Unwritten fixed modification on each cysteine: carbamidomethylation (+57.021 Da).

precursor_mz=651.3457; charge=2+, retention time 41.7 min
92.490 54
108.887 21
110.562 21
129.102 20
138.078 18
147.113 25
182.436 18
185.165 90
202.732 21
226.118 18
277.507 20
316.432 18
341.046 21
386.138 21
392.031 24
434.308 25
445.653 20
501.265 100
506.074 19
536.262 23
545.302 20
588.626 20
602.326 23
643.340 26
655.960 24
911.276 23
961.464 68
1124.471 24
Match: LVQGFNAAPQEK, probability 90%
Elemental formula: C58H92N16O18
Theoretical neutral mass: 1300.6776 Da
Mass error: -0.5 ppm
Share of listed intensity explained: 47%
Backbone bonds with an ion: 5 of 11
From protein: MMS19 nucleotide excision repair protein (MMS19, A0A671TTN8)
Location: 907-918
Species: Sparus aurata
Residues whose order the peaks leave open: L1-Q3, G4-F5, P9-E11
Explained peaks:
mz,ion
129.102,y1-18
147.113,y1
185.165,a2
226.118,int PQ
501.265,y4
536.262,y10-18^2
545.302,b5
643.340,y6
961.464,y9

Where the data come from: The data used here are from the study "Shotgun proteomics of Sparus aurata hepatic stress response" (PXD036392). The material is from Sparus aurata. Experimental condition: material: liver; trial: overcrowding; time: 54 days. Digestion of the proteins employed trypsin. The mass spectrometer used for acquisition was Q Exactive.